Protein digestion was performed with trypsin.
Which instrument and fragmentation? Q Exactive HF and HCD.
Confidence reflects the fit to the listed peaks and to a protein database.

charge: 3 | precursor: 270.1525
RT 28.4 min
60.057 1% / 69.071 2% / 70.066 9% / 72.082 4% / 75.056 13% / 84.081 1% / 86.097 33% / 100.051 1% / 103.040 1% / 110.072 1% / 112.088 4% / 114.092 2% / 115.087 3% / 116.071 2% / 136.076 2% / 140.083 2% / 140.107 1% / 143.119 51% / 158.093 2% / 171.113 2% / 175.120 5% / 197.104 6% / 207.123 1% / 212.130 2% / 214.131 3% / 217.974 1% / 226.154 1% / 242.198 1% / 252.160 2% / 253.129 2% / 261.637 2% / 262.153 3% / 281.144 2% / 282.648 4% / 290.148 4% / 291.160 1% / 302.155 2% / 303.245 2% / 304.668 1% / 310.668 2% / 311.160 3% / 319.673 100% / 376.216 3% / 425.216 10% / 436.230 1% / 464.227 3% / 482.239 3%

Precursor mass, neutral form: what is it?
807.436 Da, the result of (m/z minus 1.00728) times 3.

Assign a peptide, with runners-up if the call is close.
GIGRYSR
Conf.: very high

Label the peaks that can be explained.
86.097 -> immonium L/I; 112.088 -> immonium R-NH3; 136.076 -> immonium Y; 143.119 -> a2+; 158.093 -> y1-NH3+; 171.113 -> b2+; 175.120 -> y1+; 214.131 -> int(GR); 262.153 -> y2+; 282.648 -> y4-NH3++; 291.160 -> y4++; 310.668 -> y5-H2O++; 311.160 -> y5-NH3++; 319.673 -> y5++; 376.216 -> y6++; 425.216 -> y3+; 464.227 -> int(GRYS)

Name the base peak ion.
You are looking at y5++ at m/z 319.673, which corresponds to the last 5 residues (GRYSR), charge 2+.

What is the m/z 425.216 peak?
m/z 425.216 is y3+: the last 3 residues (YSR), charge 1+.

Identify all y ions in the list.
y1, y2, y3, y4, y5 and y6.